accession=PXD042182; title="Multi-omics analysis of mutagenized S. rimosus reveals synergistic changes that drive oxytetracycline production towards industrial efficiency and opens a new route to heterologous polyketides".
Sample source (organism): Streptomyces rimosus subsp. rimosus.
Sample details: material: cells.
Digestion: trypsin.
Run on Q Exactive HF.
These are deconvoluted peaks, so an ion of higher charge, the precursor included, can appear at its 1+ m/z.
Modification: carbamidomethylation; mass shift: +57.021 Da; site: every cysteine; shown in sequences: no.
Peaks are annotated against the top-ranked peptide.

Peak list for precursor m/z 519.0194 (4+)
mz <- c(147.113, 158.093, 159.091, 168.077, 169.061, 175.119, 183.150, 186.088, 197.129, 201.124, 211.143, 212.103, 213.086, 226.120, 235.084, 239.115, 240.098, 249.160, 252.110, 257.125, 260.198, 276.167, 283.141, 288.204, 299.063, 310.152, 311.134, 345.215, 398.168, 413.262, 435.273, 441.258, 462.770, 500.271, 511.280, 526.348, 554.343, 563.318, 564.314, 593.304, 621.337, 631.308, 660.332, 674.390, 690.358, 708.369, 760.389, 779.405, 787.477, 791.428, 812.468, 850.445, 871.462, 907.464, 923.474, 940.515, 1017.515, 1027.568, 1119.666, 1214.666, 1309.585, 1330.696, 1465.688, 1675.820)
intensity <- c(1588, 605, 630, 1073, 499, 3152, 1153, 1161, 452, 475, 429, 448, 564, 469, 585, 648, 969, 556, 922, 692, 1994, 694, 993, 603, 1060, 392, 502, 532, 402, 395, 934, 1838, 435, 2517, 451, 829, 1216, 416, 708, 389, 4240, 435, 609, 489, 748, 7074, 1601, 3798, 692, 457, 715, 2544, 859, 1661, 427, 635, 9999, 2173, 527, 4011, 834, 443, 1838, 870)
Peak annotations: 175.119 [y1], 1027.568 [y9], 1465.688 [y12], 1675.820 [y14], 158.093 [y1-NH3]
Peptide: VGQLPICYDPDRDAAVKR
Certainty: possible, 60%
Not ruled out: something else - possible, 40%
Neutral mass: 2072.048 Da